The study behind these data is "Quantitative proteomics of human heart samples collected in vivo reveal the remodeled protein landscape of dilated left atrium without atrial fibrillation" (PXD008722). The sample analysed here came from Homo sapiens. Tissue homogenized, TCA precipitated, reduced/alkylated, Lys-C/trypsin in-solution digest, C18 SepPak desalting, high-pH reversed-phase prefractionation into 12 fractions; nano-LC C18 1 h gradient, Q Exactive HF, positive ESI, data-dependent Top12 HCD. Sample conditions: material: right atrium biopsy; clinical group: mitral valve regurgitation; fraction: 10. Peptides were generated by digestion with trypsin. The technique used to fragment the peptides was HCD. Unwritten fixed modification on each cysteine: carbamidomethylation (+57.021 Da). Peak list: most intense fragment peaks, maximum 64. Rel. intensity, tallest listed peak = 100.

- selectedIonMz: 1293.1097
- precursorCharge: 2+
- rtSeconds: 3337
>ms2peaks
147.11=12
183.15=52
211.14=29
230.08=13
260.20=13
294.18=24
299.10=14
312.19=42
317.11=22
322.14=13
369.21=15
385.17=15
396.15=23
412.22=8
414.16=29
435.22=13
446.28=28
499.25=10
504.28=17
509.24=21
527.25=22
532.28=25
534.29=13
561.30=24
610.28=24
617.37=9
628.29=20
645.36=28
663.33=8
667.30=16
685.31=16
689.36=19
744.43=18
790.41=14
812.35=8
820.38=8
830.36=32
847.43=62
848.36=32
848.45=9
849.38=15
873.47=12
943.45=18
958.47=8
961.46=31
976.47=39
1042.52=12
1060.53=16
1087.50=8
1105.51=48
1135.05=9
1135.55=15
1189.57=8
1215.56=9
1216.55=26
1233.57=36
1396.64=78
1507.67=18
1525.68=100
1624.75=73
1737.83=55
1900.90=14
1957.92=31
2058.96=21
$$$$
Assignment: DGGSPITGYLVEYQEEGTQDWIK (confidence 0.99)
Chemical formula: C115H169N27O41
Protein: Titin (TTN, Q8WZ42)
Taxon: Homo sapiens
Precursor neutral mass: 2584.205 Da
Residues the ladder does not order: D1-G3
Fragment annotation:
m/z 1525.68: y12
m/z 1396.64: y11
m/z 1624.75: y13
m/z 847.43: y7
m/z 1737.83: y14
m/z 183.15: int PI-28
m/z 1105.51: y9
m/z 312.19: int PIT
m/z 976.47: y8
m/z 1233.57: y10
m/z 830.36: b9-18
m/z 1957.92: y16
m/z 961.46: b10
m/z 211.14: int PI
m/z 414.16: b5
m/z 645.36: int PITGYL
m/z 446.28: y3
m/z 1216.55: y10-17
m/z 532.28: int PITGY
m/z 610.28: b7-18
m/z 561.30: y4
m/z 294.18: int PIT-18
m/z 396.15: b5-18
m/z 317.11: b4
m/z 527.25: b6
m/z 2058.96: y17
m/z 509.24: b6-18
m/z 628.29: b7
m/z 689.36: y5
m/z 1507.67: y12-18
m/z 943.45: b10-18
m/z 667.30: b8-18
m/z 1060.53: b11
m/z 685.31: b8
m/z 1135.55: y19^2 isotope
m/z 369.21: int PITG
m/z 790.41: y6
m/z 299.10: b4-18
m/z 1900.90: y15
m/z 322.14: int TGY
m/z 230.08: b3
m/z 435.22: int ITGY
m/z 260.20: y2
m/z 1042.52: b11-18
m/z 147.11: y1
m/z 499.25: a6
m/z 1215.56: y10-18
m/z 1135.05: y19^2
m/z 1087.50: y9-18
m/z 1189.57: b12
m/z 958.47: y8-18